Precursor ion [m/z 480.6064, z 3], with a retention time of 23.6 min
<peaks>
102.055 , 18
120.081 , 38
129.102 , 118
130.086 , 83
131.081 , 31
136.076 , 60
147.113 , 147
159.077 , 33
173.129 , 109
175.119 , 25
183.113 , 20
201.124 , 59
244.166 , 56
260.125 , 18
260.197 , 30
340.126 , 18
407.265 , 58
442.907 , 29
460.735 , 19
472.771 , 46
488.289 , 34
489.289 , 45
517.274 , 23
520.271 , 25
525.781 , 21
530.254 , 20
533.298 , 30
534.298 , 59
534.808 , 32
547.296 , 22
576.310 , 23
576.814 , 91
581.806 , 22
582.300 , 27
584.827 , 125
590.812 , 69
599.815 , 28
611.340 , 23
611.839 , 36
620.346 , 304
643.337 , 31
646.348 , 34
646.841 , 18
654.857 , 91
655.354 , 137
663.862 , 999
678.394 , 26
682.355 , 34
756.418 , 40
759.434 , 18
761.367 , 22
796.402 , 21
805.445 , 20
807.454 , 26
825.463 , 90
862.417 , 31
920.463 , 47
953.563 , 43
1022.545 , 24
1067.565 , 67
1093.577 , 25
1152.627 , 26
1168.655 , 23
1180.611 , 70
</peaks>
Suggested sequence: ISATNKFRDFIK - 0.99
Theoretical neutral mass: 1438.7932 Da
Mass error: +2.9 ppm
Share of listed intensity explained: 75%
Backbone bonds with an ion: 9 of 11
Protein: TonB-dependent receptor plug (Celly_0667, F0RBA0)
Protein positions: 396-407
Protein's organism: Cellulophaga lytica
Assigned peaks: 120.081 is immonium F, 129.102 is y1-H2O, 130.086 is y1-NH3, 131.081 is internal SA-CO, 147.113 is y1, 159.077 is internal SA, 173.129 is a2, 183.113 is b2-H2O, 201.124 is b2, 244.166 is a3, 260.125 is internal SAT, 260.197 is y2, 407.265 is y3, 442.907 is y11+++, 517.274 is b9++, 547.296 is internal KFRD, 576.310 is y9-NH3++, 581.806 is b10-H2O++, 582.300 is b10-NH3++, 584.827 is y9++, 590.812 is b10++, 611.340 is y10-H2O++, 611.839 is y10-NH3++, 620.346 is y10++, 654.857 is y11-H2O++, 655.354 is y11-NH3++, 663.862 is y11++, 678.394 is y5, 807.454 is y6-H2O, 825.463 is y6, 953.563 is y7, 1168.655 is y9, 1180.611 is b10

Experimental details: Species listed for the study: Cellulophaga lytica and Pseudosulfitobacter pseudonitzschiae. Sample details: material: cells from agar colonies; medium: RMAR agar (1.2% agar). Proteolysis was carried out with trypsin. Fragmentation: HCD; instrument: Orbitrap Exploris 480.